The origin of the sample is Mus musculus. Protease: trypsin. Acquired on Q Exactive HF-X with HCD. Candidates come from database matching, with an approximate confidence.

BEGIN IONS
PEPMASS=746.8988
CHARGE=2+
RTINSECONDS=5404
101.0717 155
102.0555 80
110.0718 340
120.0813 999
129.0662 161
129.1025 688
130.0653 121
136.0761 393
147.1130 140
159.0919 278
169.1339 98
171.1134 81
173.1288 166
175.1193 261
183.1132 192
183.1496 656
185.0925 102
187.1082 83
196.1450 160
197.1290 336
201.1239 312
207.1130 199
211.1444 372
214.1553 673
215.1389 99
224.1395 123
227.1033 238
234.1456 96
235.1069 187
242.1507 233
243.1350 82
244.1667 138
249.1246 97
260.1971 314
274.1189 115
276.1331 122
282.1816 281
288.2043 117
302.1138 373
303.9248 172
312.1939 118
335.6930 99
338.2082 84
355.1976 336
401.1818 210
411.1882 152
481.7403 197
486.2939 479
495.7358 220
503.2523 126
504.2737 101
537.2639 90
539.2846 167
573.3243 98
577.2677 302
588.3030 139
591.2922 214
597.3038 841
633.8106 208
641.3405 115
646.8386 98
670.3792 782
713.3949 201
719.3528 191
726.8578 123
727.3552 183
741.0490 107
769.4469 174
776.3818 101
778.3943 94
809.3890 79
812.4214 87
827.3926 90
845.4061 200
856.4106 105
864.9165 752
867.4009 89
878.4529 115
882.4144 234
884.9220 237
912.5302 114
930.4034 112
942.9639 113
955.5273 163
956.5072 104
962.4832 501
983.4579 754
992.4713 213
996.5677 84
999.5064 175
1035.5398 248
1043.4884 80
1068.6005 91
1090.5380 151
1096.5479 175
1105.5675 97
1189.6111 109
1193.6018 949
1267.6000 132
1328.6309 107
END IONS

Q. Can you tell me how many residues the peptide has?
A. It has 13 residues.

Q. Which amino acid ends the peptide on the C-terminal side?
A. Arginine, written R.

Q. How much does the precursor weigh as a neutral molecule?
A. 1491.783 Da. Working: subtract the proton mass 1.00728 from the m/z, then multiply by 2.

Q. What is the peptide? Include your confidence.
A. ISVPITYQGIMDR
Match probability: 0.99

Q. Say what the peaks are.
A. 101.0717 is imm Q; 136.0761 is imm Y; 173.1288 is a2; 175.1193 is y1; 183.1132 is b2-H2O; 201.1239 is b2; 282.1816 is b3-H2O; 312.1939 is int(PIT); 588.3030 is y10-H2O 2+; 591.2922 is y5; 597.3038 is y10 2+; 646.8386 is y11 2+; 719.3528 is y6; 882.4144 is y7; 983.4579 is y8; 1096.5479 is y9; 1193.6018 is y10
Probable second peptide in the scan: EPYSGPTLFLLGGNSTYVQPSHHSEIR (4+), giving 227.1033 is b2; 288.2043 is y2; 641.3405 is y5; 778.3943 is y6; 845.4061 is b8; 962.4832 is y8; 992.4713 is b9; 1090.5380 is y9; 1189.6111 is y10